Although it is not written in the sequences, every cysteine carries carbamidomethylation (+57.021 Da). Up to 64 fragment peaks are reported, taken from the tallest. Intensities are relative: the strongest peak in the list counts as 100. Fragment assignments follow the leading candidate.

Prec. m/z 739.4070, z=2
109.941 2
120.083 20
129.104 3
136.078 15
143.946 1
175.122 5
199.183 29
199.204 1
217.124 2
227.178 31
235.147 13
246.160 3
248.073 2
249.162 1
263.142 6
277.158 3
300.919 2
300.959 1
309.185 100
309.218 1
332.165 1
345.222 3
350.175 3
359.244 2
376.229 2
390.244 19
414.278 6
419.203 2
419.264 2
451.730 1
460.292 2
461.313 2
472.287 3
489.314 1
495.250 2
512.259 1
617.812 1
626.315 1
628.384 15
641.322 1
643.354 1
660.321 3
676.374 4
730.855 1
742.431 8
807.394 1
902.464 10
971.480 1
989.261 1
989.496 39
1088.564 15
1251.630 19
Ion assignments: 136.078 is imm. Y, 175.122 is y1, 199.183 is a2, 227.178 is b2, 235.147 is int(YV-CO), 246.160 is y2, 248.073 is int(SC), 249.162 is int(IY-CO), 263.142 is int(YV), 277.158 is int(IY), 332.165 is int(YVS-H2O), 350.175 is int(YVS), 359.244 is y3, 376.229 is int(IYV), 390.244 is b3, 451.730 is y8++, 460.292 is y4, 489.314 is b4, 495.250 is y9++, 617.812 is y11-NH3++, 626.315 is y11++, 628.384 is y6, 742.431 is y7, 902.464 is y8, 971.480 is y9-H2O, 989.496 is y9, 1088.564 is y10, 1251.630 is y11
Putative IDs:
1. IIYVSCNPATLAR | 99%
PTMs: only the fixed ones; Formula: C65H108N18O19S; Calculated mass: 1476.7759 Da; Share of listed intensity explained: 60%; Bonds covered: 10 of 12; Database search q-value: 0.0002; Order not shown by the fragments: P8-A9

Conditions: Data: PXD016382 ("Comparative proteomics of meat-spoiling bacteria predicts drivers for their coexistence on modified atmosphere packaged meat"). Cells lysed in 8 M urea by bead beating, reduced (DTT), alkylated (chloroacetamide), trypsin digested, desalted; nanoLC C18 50 min gradient on Q Exactive HF-X, DDA, HCD, positive mode, label-free quantification. Recorded for this sample: material: bacterial cells; medium: meat simulation medium; time: exponential growth phase. The proteins were cleaved with trypsin. Instrument = Q Exactive HF-X; fragmentation = HCD.